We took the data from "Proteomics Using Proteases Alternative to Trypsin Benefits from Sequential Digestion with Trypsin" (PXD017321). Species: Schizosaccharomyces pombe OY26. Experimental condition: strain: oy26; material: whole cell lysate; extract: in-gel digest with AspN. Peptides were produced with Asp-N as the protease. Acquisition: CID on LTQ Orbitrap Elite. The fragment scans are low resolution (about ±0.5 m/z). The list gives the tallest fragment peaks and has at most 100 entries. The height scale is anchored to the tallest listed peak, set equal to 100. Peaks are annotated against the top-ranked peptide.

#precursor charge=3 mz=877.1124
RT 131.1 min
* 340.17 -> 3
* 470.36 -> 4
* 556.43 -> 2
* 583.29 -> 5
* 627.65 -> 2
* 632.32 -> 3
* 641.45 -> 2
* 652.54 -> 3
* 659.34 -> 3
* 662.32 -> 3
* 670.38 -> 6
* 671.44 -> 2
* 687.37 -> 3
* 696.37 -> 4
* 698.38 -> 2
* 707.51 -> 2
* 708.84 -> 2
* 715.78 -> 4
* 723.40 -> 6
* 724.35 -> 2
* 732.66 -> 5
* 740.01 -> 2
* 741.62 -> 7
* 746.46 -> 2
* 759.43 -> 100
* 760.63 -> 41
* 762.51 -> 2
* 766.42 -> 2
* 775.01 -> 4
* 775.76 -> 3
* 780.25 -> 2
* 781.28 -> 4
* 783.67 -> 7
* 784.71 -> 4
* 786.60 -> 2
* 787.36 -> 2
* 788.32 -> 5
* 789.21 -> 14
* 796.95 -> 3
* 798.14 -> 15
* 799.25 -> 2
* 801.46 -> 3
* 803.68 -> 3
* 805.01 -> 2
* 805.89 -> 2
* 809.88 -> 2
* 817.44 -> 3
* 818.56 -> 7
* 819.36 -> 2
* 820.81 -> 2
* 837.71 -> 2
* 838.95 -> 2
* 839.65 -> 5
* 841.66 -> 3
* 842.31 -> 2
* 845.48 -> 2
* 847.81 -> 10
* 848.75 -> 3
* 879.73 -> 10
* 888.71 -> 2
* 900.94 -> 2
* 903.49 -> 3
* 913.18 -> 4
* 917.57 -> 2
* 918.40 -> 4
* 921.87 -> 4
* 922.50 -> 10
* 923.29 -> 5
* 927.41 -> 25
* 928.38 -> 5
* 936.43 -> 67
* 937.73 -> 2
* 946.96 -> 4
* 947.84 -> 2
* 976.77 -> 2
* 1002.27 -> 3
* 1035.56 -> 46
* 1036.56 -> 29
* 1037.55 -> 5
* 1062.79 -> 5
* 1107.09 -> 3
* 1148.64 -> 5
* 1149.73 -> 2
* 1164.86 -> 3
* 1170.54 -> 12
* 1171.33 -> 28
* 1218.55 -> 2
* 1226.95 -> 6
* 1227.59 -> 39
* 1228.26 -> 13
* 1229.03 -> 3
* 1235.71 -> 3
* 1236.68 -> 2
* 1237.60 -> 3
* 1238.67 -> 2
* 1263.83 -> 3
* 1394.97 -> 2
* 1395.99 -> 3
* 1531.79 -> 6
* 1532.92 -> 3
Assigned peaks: y6+ 662.32 | y7+ 759.43 | y10+ 1148.64 | y11+ 1235.71 | b7+ 817.44 | b15++ 879.73 | b16++ 936.43 | b20++ 1170.54 | b21++ 1227.59 | b22+++ 847.81 | b14-H2O++ or y14-H2O++ 789.21 | y14++ or b14++ 798.14 | b16-H2O++ or b16-NH3++ 927.41 | y9+ or b9+ 1035.56 | y7+ isotope 760.63 | y10+ isotope 1149.73 | y11+ isotope 1236.68
Proposed peptides:
1. DKSFPEIAFEVMSLYIPRSEISA, probability 0.99
Modifications: none; Theoretical neutral mass: 2628.3145 Da; Intensity explained: 54%; Cleavages seen: 9 of 22; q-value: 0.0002; From protein: Threonine synthase (thrc, Q42598); Protein's organism: Schizosaccharomyces pombe; Residues the ladder does not order: D1-I7, A8-M12, L14-Y15, R18-E20